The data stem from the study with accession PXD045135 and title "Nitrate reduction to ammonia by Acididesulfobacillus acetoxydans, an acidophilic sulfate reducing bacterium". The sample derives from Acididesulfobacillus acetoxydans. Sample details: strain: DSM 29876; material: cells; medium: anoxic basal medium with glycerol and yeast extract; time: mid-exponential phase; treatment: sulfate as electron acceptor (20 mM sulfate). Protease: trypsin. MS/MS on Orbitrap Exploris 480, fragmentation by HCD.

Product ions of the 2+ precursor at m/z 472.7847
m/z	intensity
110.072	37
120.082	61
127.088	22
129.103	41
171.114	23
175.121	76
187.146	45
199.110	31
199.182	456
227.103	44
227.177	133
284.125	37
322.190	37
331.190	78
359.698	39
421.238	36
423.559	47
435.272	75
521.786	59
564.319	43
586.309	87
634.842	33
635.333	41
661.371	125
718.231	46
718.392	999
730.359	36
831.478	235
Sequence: ILGPELFR (0.99)
Modified residues: none
Molecular formula: C45H73N11O11
Backbone bonds with an ion: 7 of 7
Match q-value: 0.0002
Assignments:
y1 175.121
y2 322.190
y3 435.272
y4 564.319
y5 661.371
y5^2+ 331.190
y6 718.392
y6^2+ 359.698
y7 831.478
b2 227.177
a2 199.182
LG internal 171.114
PE-28 internal 199.110
PE internal 227.103
GPE internal 284.125
immonium F 120.082